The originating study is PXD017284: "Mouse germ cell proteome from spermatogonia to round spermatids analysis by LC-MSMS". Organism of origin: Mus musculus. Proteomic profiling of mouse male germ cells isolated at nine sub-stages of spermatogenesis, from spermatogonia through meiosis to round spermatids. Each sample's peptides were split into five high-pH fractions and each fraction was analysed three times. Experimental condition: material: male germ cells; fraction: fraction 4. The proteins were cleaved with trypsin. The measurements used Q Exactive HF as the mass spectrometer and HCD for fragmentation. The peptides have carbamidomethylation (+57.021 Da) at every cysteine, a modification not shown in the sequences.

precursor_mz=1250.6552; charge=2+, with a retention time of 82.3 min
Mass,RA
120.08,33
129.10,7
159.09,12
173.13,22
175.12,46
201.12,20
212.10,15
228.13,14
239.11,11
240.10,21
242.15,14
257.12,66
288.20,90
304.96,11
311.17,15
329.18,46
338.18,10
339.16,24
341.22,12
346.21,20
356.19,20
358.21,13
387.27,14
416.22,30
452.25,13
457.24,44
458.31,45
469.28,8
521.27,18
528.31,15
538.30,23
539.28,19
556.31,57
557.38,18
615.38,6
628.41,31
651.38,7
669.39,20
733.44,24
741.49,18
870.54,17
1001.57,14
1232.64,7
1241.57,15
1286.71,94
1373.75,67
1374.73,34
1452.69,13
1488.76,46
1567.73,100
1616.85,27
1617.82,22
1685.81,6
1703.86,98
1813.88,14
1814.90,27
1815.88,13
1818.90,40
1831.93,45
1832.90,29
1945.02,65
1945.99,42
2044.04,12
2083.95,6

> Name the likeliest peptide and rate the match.
  SIQQVLQSQDSPSTMELAVAVLR - near certain

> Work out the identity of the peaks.
- a2, 173.13
- y1, 175.12
- b2, 201.12
- internal-QV, 228.13
- internal-IQ, 242.15
- internal-QQ, 257.12
- y2, 288.20
- b3-H2O, 311.17
- b3, 329.18
- internal-QVL, 341.22
- internal-QQV, 356.19
- y3, 387.27
- b4, 457.24
- y4, 458.31
- a5, 528.31
- b5-H2O, 538.30
- b5-NH3, 539.28
- b5, 556.31
- y5, 557.38
- y6, 628.41
- b6-H2O, 651.38
- b6, 669.39
- y7, 741.49
- y8, 870.54
- y9, 1001.57
- y12, 1286.71
- y13, 1373.75
- y14, 1488.76
- y16, 1703.86
- y17-H2O, 1813.88
- y17-NH3, 1814.90
- y17, 1831.93
- y18, 1945.02
- y19, 2044.04